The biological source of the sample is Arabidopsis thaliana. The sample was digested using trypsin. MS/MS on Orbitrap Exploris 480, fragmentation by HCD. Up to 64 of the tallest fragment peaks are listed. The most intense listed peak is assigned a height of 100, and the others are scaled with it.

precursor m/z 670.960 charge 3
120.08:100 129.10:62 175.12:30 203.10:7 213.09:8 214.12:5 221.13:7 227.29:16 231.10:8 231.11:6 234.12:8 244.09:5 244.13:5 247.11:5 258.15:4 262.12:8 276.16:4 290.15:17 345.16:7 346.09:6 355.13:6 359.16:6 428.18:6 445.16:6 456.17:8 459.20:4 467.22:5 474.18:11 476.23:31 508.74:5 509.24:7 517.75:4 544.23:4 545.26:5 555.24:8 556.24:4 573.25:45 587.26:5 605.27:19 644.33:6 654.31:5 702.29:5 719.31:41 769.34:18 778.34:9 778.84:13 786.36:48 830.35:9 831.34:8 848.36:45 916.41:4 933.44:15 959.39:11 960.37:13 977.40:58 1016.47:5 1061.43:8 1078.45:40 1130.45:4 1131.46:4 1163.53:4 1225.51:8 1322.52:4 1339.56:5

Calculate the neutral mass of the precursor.
The calculation (m/z − 1.00728) × 3 returns 2009.858 Da.

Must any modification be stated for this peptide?
No modifications to list.

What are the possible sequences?
KDDDVVNFTEENEWDR
How sure: 99%
Alternatives: none close

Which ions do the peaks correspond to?
120.08 is Imm-F, 175.12 is y1, 203.10 is internal-TE-CO, 213.09 is internal-TE-H2O, 214.12 is internal-VN, 231.10 is internal-TE, 234.12 is internal-NF-CO, 244.09 is internal-EN, 244.13 is b2, 262.12 is internal-NF, 290.15 is y2, 346.09 is internal-DDD, 359.16 is b3, 445.16 is internal-DDDV, 456.17 is b4-H2O, 459.20 is y3-NH3, 467.22 is b8^2, 474.18 is b4, 476.23 is y3, 508.74 is b9-H2O^2, 509.24 is b9-NH3^2, 517.75 is b9^2, 545.26 is a5, 555.24 is b5-H2O, 573.25 is b5, 587.26 is y4-H2O, 605.27 is y4, 654.31 is b6-H2O, 702.29 is y5-NH3, 719.31 is y5, 786.36 is b7, 830.35 is y6-H2O, 831.34 is y6-NH3, 848.36 is y6, 916.41 is b8-NH3, 933.44 is b8, 959.39 is y7-H2O, 960.37 is y7-NH3, 977.40 is y7, 1016.47 is b9-H2O, 1061.43 is y8-NH3, 1078.45 is y8, 1163.53 is b10, 1225.51 is y9, 1322.52 is y10-NH3, 1339.56 is y10

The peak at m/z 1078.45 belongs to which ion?
The ion y8 accounts for m/z 1078.45: the last 8 residues (TEENEWDR), charge 1+.

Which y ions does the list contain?
y1, y2, y3, y4, y5, y6, y7, y8, y9 and y10.

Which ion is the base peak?
Ion: Imm-F. m/z: 120.08. Corresponds to the immonium ion of phenylalanine.